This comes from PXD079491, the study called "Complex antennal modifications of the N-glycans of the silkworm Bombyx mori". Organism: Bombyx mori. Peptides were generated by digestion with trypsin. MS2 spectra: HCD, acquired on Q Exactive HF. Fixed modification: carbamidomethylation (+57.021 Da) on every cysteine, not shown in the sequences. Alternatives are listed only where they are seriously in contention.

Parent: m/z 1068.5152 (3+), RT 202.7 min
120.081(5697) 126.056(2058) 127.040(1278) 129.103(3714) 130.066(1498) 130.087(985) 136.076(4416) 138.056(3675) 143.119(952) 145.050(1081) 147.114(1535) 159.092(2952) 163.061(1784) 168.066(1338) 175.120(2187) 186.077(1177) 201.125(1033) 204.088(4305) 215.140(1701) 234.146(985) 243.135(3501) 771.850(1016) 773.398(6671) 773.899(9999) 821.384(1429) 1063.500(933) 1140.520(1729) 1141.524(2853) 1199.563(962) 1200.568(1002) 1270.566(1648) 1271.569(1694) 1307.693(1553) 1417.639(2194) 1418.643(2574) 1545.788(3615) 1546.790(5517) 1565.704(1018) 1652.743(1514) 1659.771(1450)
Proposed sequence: WDHSLEWSVANFSVPPSGENIIEFDLSK, probability 60%
Observed mass: 3202.524 Da
Identified fragments: 120.081 imm(F), 129.103 y1-H2O, 130.087 y1-NH3, 147.114 y1, 159.092 imm(W), 234.146 y2, 773.398 y14^2, 773.899 y14^2 iso1, 1063.500 b19^2, 1140.520 b9, 1545.788 y14, 1546.790 y14 iso1